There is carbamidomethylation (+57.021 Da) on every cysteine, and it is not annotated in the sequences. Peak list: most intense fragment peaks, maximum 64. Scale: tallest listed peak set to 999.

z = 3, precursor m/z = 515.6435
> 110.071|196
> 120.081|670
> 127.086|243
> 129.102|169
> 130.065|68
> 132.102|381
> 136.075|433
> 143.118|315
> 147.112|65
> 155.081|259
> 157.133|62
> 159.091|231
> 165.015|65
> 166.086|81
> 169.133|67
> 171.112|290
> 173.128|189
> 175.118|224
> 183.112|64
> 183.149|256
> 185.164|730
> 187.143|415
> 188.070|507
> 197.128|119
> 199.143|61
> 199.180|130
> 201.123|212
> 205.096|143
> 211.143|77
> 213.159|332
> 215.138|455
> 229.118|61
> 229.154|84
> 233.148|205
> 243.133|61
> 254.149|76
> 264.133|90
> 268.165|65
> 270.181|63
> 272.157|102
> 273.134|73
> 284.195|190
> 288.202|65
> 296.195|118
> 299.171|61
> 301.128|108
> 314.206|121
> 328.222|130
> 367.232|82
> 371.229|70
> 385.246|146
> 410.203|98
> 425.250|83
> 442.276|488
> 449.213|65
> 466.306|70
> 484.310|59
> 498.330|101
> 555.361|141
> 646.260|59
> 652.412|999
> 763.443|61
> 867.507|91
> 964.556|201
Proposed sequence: VITLGPPSQPIGPIR
Estimated confidence: high
Alternative assignments: none
Modifications: none
Theoretical neutral mass: 1543.9086 Da
Precursor mass error: +0.0 ppm
Backbone bonds with an ion: 10 of 14
Organism: Danio rerio
Neutral mass: 1543.909 Da
Peak identities:
y1	175.12
a2	185.16
b2	213.16
internal LGP	268.17
y2	288.20
b3-H2O	296.20
b3	314.21
internal ITL	328.22
internal ITLG	385.25
internal PPSQ	410.20
y4-NH3	425.25
y4	442.28
b5-H2O	466.31
b5	484.31
y5	555.36
y6	652.41
y7-NH3	763.44
y8	867.51
y9	964.56

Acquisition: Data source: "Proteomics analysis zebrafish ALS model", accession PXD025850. The biological source of the sample is Danio rerio. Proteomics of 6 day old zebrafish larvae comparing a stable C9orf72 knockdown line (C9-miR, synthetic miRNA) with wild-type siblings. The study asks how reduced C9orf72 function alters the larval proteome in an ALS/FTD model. Experimental condition: material: whole larvae; time: 6 days post fertilization. Digest: trypsin. MS/MS acquired on Q Exactive.